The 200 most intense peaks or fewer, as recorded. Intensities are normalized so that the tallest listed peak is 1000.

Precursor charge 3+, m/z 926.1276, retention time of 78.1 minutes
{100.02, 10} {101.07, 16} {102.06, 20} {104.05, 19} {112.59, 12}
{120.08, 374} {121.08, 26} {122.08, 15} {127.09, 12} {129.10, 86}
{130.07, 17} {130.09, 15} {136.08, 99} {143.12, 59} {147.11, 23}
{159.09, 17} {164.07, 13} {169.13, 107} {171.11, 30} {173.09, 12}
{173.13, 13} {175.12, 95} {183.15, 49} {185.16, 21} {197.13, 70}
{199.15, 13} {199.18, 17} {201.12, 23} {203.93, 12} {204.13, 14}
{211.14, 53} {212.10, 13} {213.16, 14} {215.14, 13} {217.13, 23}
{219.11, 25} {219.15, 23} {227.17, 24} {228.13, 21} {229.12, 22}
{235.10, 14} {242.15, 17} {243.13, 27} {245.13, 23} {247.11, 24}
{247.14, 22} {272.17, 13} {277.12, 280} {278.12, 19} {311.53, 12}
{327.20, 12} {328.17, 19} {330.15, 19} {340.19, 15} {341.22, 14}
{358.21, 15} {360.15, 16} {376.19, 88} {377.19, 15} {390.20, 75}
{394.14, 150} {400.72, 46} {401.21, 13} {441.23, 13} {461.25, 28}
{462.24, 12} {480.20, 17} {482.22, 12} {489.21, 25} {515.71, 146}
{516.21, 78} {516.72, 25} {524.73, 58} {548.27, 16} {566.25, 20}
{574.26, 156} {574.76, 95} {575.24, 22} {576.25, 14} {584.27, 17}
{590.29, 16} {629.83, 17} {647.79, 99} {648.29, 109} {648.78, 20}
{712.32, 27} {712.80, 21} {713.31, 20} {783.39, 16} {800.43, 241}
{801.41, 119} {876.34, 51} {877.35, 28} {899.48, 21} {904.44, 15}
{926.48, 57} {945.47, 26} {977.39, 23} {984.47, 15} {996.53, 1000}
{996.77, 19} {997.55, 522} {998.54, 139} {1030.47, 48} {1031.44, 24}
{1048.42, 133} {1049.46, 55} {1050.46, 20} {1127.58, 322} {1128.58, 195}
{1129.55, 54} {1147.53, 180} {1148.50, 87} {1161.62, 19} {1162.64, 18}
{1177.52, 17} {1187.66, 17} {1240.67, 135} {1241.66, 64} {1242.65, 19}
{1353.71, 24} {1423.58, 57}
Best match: M(+15.99)VM(+15.99)PGDNVTAVFELIMPVPLETGQR
Est. probability: 99%
Not ruled out: none
Precursor mass error: -1.3 ppm | Share of listed intensity explained: 59% | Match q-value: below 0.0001 | Precursor neutral mass: 2775.361 Da
Peak annotations: immonium Q 101.07; immonium E 102.06; immonium M 104.05; immonium F 120.08; immonium F isotope 121.08; int. AV-CO 143.12; int. PV-CO 169.13; int. AV 171.11; int. TA 173.09; int. VT-CO 173.13; y1 175.12; int. PL-CO 183.15; int. PV 197.13; int. LI-CO 199.18; int. VT 201.12; int. PL 211.14; int. EL-CO 215.14; int. IM-CO 217.13; a2 219.11; int. VF-CO 219.15; int. LI 227.17; int. EL 243.13; int. IM 245.13; b2 247.11; int. VF 247.14; int. FE 277.12; int. FE isotope 278.12; int. MPV 328.17; b3-CH4SO 330.15; int. PLE 340.19; int. VFE 376.19; int. VFE isotope 377.19; int. FEL 390.20; b3 394.14; y7++ 400.72; int. PLET 441.23; y4 461.25; int. PGDNVT 584.27; y5 590.29; y7-NH3 783.39; y7 800.43; b8 876.34; b8 isotope 877.35; y8 899.48; y9 996.53; b10 1048.42; y10 1127.58; y10 isotope 1128.58; b11 1147.53; y11 1240.67

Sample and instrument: Sample source (organism): Arabidopsis thaliana. Sample conditions: strain: Col-0; material: seedling nuclei; time: 15-day-old seedlings; medium: MS medium with 1% sucrose; extract: nuclear protein extract. Digestion was done with trypsin. Measured on Q Exactive Plus.